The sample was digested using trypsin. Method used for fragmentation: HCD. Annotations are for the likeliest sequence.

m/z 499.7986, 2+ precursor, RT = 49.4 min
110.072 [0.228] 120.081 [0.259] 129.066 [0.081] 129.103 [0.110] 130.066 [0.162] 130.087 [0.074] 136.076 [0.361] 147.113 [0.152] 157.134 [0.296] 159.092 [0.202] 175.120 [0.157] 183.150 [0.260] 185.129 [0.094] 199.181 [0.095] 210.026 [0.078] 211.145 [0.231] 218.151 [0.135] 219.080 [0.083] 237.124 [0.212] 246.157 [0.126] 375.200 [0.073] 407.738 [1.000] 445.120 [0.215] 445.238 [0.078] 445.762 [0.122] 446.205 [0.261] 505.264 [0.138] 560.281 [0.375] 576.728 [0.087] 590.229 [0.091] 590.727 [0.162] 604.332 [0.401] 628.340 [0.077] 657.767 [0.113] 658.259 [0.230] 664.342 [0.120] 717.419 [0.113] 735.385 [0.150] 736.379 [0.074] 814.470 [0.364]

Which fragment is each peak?
y1-H2O = 129.103 | y1-NH3 = 130.087 | y1 = 147.113 | a2 = 157.134 | b2 = 185.129 | y2 = 218.151 | y8++ = 407.738 | y5 = 505.264 | y6 = 604.332 | y7 = 717.419 | y8 = 814.470

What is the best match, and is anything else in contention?
  ALPLVSAEAK (0.99)

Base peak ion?
m/z 407.738 is labelled y8++, which refers to the last 8 residues (PLVSAEAK), charge 2+.

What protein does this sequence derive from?
F-actin monooxygenase (Mical3, A0A8I6A4K7), residues 1783 to 1792 (shared; other genes: 1).